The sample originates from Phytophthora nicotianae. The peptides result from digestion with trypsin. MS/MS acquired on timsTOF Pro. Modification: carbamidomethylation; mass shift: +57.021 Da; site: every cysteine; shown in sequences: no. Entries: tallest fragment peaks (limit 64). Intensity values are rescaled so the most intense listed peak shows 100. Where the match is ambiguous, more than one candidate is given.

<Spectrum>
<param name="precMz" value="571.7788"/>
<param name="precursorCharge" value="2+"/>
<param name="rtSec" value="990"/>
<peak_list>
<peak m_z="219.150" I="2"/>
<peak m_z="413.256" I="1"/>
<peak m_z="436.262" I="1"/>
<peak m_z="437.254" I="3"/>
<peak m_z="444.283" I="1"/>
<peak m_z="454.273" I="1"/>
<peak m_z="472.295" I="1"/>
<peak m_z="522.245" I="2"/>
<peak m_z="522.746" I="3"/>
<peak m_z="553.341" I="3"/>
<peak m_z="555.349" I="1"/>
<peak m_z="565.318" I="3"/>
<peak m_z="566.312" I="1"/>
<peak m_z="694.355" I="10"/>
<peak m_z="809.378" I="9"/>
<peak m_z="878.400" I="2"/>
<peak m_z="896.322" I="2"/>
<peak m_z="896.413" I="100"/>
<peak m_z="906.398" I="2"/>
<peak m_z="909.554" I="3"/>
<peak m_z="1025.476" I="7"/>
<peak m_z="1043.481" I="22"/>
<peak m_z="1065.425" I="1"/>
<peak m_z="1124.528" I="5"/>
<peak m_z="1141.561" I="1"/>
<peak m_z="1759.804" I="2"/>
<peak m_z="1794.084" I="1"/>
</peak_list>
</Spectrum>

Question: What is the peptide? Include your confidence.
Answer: {"VFSDEQYVR": "high"}

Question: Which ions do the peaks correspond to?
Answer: 219.150 = a2+; 437.254 = y3+; 522.245 = y8++; 565.318 = y4+; 694.355 = y5+; 809.378 = y6+; 878.400 = y7-H2O+; 896.413 = y7+; 1025.476 = y8-H2O+; 1043.481 = y8+

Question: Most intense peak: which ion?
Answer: Identity of m/z 896.413: y7+ - the last 7 residues (SDEQYVR), charge 1+.

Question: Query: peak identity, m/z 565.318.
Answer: The ion y4+ gives the peak at m/z 565.318; it corresponds to the last 4 residues (QYVR), charge 1+.